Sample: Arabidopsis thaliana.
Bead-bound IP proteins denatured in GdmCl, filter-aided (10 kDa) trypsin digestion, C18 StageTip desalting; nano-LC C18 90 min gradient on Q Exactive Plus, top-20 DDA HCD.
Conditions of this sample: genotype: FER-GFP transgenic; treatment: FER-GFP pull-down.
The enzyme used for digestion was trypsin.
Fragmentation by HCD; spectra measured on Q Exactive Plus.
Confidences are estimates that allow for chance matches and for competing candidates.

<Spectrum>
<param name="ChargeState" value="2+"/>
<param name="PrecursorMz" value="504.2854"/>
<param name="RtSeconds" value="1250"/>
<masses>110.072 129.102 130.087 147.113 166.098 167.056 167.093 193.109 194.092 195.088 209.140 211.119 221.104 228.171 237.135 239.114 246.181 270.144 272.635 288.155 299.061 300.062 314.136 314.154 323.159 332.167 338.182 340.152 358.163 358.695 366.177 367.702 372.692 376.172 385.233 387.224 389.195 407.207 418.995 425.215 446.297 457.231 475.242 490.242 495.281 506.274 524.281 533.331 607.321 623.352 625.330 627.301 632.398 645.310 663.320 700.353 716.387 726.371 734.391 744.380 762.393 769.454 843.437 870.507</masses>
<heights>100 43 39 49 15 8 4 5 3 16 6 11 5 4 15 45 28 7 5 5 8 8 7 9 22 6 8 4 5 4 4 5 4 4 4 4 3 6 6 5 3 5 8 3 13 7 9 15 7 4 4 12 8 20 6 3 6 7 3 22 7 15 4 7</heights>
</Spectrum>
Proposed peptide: HTHVSTVVK [99%]
PTMs: none; Backbone bonds with an ion: 8 of 8; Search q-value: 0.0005; Precursor neutral mass: 1006.556 Da; Peptide ends: one end was not made by the enzyme; Order not shown by the fragments: none
Peak annotations:
  147.113 y_1
  246.181 y_2
  446.297 y_4
  533.331 y_5
  632.398 y_6
  769.454 y_7
  385.233 y_7^2
  870.507 y_8
  239.114 b_2
  376.172 b_3
  475.242 b_4
  663.320 b_6
  332.167 b_6^2
  762.393 b_7
  129.102 y_1-H2O
  130.087 y_1-NH3
  228.171 y_2-H2O
  221.104 b_2-H2O
  358.163 b_3-H2O
  457.231 b_4-H2O
  272.635 b_5-H2O^2
  645.310 b_6-H2O
  323.159 b_6-H2O^2
  744.380 b_7-H2O
  372.692 b_7-H2O^2
  211.119 a_2
  734.391 a_7
  495.281 precursor-H2O^2
  209.140 HV-CO internal
  237.135 HV internal
  270.144 VST-H2O internal
  288.155 VST internal
  338.182 THV internal
  387.224 VSTV internal
  425.215 THVS internal
  110.072 imm(H)